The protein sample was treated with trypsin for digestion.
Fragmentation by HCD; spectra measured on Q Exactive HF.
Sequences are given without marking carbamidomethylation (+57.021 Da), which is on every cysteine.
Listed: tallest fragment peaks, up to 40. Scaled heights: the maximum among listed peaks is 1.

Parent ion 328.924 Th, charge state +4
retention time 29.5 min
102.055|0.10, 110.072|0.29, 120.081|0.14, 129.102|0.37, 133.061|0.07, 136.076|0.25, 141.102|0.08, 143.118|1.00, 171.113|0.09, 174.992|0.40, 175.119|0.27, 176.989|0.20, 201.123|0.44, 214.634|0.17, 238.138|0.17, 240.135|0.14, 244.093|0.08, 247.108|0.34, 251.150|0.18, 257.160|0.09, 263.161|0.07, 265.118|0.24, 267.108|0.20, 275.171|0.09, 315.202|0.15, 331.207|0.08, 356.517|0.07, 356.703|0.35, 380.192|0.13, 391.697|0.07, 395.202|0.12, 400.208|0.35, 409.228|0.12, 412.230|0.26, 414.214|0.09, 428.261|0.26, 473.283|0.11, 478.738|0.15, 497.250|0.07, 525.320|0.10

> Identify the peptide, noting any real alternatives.
DIKEDFRPHR, firm

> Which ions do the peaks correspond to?
201.123 -> a2 | 356.703 -> y5 2+ | 110.072 -> immonium H | 175.119 -> y1 | 238.138 -> y5 3+ | 478.738 -> y7 2+ | 120.081 -> immonium F | 380.192 -> b9 3+ | 409.228 -> y3 | 102.055 -> immonium E | 414.214 -> y6 2+